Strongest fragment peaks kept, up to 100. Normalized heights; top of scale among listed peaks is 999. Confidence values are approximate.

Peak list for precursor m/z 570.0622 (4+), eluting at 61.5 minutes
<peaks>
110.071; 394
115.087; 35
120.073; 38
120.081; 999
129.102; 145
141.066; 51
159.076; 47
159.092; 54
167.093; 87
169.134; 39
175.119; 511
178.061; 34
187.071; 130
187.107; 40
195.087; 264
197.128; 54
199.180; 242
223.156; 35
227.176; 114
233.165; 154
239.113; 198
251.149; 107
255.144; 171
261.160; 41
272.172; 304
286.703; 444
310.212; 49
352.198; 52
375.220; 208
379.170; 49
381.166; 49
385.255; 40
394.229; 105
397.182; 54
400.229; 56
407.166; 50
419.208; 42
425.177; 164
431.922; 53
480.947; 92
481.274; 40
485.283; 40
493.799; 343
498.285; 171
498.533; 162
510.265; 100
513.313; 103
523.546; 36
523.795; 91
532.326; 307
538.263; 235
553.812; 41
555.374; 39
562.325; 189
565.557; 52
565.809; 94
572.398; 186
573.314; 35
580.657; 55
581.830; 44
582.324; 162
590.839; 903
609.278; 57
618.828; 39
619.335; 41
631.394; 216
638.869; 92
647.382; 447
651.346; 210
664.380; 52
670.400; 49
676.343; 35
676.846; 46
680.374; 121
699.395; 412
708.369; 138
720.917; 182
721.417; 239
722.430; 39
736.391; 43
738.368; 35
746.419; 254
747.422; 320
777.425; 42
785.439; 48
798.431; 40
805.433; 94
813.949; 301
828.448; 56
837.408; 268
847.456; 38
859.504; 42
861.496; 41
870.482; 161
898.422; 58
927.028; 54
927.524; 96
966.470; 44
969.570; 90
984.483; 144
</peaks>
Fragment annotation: 175.12: y1 +R | 572.40: y4 +KLR | 286.70: y4++ | 493.80: y7++ +WLD | 562.33: y8++ +H | 375.22: y8+++ | 590.84: y9++ +G | 394.23: y9+++ | 647.38: y10++ +L | 431.92: y10+++ | 720.92: y11++ +F | 480.95: y11+++ | 785.44: y12++ +E | 813.95: y13++ +G | 870.48: y14++ +L | 580.66: y14+++ | 927.03: y15++ +L | 498.29: y16++++ +H | 523.55: y17++++ +T | 187.07: b2 +AD | 425.18: b4 +TH | 538.26: b5 +L | 651.35: b6 +L | 708.37: b7 +G | 837.41: b8 +E | 419.21: b8++ | 984.48: b9 +F | 555.37: y4-NH3 | 670.40: y5-NH3 | 969.57: y7-NH3 | 485.28: y7-NH3++ | 553.81: y8-NH3++ | 581.83: y9-H2O++ | 582.32: y9-NH3++ | 638.87: y10-NH3++ | 805.43: y13-NH3++ | 861.50: y14-H2O++ | 407.17: b4-H2O | 966.47: b9-H2O | 159.08: a2 | 397.18: a4 | 510.27: a5 | 680.37: a7 | 565.56: parent-H2O++++ | 565.81: parent-NH3++++ | 167.09: int GH-CO | 195.09: int GH | 199.18: int LL-CO | 223.16: int HL-CO | 227.18: int LL | 233.17: int FL-CO | 239.11: int TH | 251.15: int HL | 261.16: int FL | 352.20: int THL | 381.17: int GHW | 513.31: int DKLR | 110.07: imm(H) | 120.08: imm(F) | 159.09: imm(W) | 498.53: y16++++ isotope | 721.42: y11++ isotope | 927.52: y15++ isotope
Rank 1: ADTHLLGEFLGHWLDKLRR (prob. 99%)
Modifications: none
Elemental formula: C104H161N31O27
Precursor mass error: +0.8 ppm
From protein: Metallophosphoesterase 1 (MPPE1, Q53F39)
Position in protein: 76-94
Species: Homo sapiens
Measured neutral mass: 2276.220 Da
Order taken from the database: A1-D2, W13-D15, K16-R18

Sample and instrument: Organism of origin: Homo sapiens. The fragments were produced by HCD.